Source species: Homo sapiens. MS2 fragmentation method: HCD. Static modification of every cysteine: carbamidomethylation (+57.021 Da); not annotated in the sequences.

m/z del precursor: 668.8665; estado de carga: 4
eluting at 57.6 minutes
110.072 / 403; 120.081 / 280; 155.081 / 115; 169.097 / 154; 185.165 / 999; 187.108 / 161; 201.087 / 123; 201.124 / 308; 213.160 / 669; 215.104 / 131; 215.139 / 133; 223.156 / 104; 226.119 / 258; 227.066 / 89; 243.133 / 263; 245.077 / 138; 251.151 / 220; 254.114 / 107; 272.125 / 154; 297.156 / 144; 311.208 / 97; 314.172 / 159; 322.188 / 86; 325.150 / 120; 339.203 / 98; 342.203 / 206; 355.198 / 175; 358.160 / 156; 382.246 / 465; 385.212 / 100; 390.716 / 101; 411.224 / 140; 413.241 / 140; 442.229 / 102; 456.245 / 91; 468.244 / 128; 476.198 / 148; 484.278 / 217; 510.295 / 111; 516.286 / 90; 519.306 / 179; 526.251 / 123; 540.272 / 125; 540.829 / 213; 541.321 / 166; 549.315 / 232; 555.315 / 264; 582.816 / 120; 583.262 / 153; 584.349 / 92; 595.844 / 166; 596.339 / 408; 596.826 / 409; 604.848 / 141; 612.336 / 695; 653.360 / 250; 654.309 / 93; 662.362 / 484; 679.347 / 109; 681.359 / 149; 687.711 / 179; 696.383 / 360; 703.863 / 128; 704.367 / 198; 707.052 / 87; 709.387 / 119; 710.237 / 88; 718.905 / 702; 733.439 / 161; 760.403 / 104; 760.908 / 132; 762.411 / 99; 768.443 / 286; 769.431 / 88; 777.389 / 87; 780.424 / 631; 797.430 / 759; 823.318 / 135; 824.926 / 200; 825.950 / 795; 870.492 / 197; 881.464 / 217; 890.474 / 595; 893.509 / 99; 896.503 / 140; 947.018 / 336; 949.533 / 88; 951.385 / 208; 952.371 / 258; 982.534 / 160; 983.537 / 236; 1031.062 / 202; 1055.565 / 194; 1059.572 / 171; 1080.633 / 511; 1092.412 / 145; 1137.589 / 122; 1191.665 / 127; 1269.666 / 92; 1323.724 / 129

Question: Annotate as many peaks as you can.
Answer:
y3+: 382.246
y4+: 519.306
y6+: 733.439
y7+: 870.492
y9+: 1080.633
y10++: 604.848
y11+: 1323.724
y11++: 662.362
y12++: 718.905
y13++: 768.443
y14++: 825.950
y15++: 890.474
y16++: 947.018
y17++: 982.534
y18++: 1031.062
y18+++: 687.711
y19++: 1059.572
b2+: 213.160
b3+: 342.203
b4+: 413.241
b5+: 484.278
b6+: 555.315
b7+: 612.336
b8+: 709.387
b9+: 780.424
b10+: 893.509
b12+: 1137.589
y10-NH3+: 1191.665
y10-H2O++: 595.844
y10-NH3++: 596.339
y11-H2O++: 653.360
y15-H2O++: 881.464
b9-H2O+: 762.411
a2+: 185.165
int(GP): 155.081
int(PA): 169.097
int(DV-CO): 187.108
int(EA): 201.087
int(DV): 215.104
int(TL): 215.139
int(LH-CO): 223.156
int(QP): 226.119
int(ED-H2O): 227.066
int(LE): 243.133
int(ED): 245.077
int(LH): 251.151
int(EAA-H2O): 254.114
int(EAA): 272.125
int(AAGP): 297.156
int(LEA): 314.172
int(QPL): 339.203
int(LED): 358.160
int(LEAA): 385.212
int(PALE): 411.224
int(VLDQ): 456.245
int(PALED): 526.251
H immonium: 110.072

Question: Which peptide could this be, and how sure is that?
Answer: VLEAAAGPALEDVLDQPLHTLHHIL (firm)